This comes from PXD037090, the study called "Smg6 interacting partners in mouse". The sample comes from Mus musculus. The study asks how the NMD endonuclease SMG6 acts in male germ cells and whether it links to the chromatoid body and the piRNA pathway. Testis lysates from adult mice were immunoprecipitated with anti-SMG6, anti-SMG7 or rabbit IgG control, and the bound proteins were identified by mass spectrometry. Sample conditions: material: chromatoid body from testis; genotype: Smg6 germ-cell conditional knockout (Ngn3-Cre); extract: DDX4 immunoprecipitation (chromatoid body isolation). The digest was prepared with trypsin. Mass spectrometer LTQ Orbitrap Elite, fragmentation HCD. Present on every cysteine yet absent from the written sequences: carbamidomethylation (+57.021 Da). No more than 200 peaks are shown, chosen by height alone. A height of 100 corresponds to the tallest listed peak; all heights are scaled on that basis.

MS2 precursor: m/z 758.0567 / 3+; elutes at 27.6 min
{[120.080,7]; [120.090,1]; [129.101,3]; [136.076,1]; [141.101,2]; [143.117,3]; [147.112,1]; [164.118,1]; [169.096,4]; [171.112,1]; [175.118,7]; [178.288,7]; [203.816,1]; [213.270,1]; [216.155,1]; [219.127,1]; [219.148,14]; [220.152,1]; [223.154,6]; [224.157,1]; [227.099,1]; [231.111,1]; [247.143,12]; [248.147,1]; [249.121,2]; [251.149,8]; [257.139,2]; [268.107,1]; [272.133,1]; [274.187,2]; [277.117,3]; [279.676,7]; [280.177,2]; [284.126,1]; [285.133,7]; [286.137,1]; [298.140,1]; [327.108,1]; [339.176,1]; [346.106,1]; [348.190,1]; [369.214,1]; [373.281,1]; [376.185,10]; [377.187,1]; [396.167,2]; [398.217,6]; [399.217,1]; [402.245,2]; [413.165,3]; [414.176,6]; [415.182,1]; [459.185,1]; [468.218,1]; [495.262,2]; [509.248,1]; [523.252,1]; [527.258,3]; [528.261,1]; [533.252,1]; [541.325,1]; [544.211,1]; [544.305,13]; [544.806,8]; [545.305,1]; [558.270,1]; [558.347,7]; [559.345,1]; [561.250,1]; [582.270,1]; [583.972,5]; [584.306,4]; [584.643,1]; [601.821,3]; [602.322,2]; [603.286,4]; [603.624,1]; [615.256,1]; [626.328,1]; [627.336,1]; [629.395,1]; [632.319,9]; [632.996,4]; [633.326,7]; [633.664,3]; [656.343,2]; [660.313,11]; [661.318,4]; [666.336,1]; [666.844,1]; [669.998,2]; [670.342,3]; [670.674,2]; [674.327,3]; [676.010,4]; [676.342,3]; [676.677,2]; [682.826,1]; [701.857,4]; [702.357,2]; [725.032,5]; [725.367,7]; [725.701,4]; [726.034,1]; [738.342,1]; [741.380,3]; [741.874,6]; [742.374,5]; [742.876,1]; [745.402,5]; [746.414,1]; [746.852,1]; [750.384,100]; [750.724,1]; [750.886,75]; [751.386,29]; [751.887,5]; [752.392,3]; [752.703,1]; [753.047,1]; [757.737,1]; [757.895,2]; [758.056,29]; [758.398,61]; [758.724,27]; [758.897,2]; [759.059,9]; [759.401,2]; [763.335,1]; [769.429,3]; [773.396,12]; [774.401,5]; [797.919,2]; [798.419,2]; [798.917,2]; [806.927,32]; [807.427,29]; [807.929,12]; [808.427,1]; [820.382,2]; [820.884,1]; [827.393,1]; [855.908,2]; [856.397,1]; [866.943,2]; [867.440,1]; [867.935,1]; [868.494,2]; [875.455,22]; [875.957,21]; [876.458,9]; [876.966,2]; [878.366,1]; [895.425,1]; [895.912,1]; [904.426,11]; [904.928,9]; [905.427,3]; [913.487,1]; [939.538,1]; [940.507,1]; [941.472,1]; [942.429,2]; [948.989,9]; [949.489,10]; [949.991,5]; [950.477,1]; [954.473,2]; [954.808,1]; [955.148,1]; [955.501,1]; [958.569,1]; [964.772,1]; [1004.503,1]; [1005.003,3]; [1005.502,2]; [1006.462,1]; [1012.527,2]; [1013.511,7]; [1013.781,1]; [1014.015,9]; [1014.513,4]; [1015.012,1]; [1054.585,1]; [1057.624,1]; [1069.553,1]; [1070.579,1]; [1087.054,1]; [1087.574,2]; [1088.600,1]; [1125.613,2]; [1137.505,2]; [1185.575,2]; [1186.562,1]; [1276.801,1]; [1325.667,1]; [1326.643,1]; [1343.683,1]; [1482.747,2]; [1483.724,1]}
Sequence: VFEFHLPAEDMAVIDRLNR, probability 99%
PTMs: none | Precursor mass error: +0.5 ppm | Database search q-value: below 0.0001 | Protein match: Aldo-keto reductase family 1, member C-like (Akr1cl, Q3UXL1) | Location: 282-300 | Species: Mus musculus
Identified fragments: 175.12 [y1], 402.25 [y3], 558.35 [y4], 279.68 [y4^2], 544.31 [y9^2], 601.82 [y10^2], 666.34 [y11^2], 701.86 [y12^2], 750.38 [y13^2], 806.93 [y14^2], 875.46 [y15^2], 948.99 [y16^2], 633.00 [y16^3], 1013.51 [y17^2], 676.01 [y17^3], 1087.05 [y18^2], 725.03 [y18^3], 247.14 [b2], 376.19 [b3], 523.25 [b4], 660.31 [b5], 773.40 [b6], 272.13 [y2-NH3], 541.33 [y4-NH3], 656.34 [y5-NH3], 769.43 [y6-NH3], 868.49 [y7-NH3], 939.54 [y8-NH3], 1070.58 [y9-NH3], 1482.75 [y13-NH3], 741.38 [y13-H2O^2], 741.87 [y13-NH3^2], 797.92 [y14-H2O^2], 866.94 [y15-NH3^2], 1004.50 [y17-H2O^2], 1005.00 [y17-NH3^2], 219.15 [a2], 348.19 [a3], 495.26 [a4], 632.32 [a5], 745.40 [a6], 758.06 [p^3], 141.10 [int PA-CO], 143.12 [int AV-CO], 169.10 [int PA], 171.11 [int AV], 223.15 [int HL-CO], 249.12 [int FE-CO], 251.15 [int HL], 257.14 [int FH-CO], 277.12 [int FE], 285.13 [int FH], 298.14 [int PAE], 396.17 [int EFH-H2O], 398.22 [int FHL], 413.17 [int PAED], 414.18 [int EFH], 527.26 [int EFHL], 120.08 [immonium F], 220.15 [a2 iso1], 224.16 [int HL-CO iso1], 248.15 [b2 iso1], 280.18 [y4^2 iso1], 286.14 [int FH iso1], 377.19 [b3 iso1], 399.22 [int FHL iso1], 415.18 [int EFH iso1], 528.26 [int EFHL iso1], 544.81 [y9^2 iso1], 545.31 [y9^2 iso2], 559.35 [y4 iso1], 602.32 [y10^2 iso1], 633.33 [y16^3 iso1], 633.66 [y16^3 iso2], 661.32 [b5 iso1], 666.84 [y11^2 iso1], 676.34 [y17^3 iso1], 676.68 [y17^3 iso2], 702.36 [y12^2 iso1], 725.37 [y18^3 iso1], 725.70 [y18^3 iso2], 726.03 [y18^3 iso3], 742.37 [y13-NH3^2 iso1], 742.88 [y13-NH3^2 iso2], 750.89 [y13^2 iso1], 751.39 [y13^2 iso2], 751.89 [y13^2 iso3], 774.40 [b6 iso1], 798.42 [y14-H2O^2 iso1], 798.92 [y14-H2O^2 iso2], 807.43 [y14^2 iso1], 807.93 [y14^2 iso2], 808.43 [y14^2 iso3], 867.44 [y15-NH3^2 iso1], 867.94 [y15-NH3^2 iso2], 875.96 [y15^2 iso1], 876.46 [y15^2 iso2], 876.97 [y15^2 iso3], 949.49 [y16^2 iso1], 949.99 [y16^2 iso2], 1005.50 [y17-NH3^2 iso1], 1014.02 [y17^2 iso1], 1014.51 [y17^2 iso2], 1015.01 [y17^2 iso3]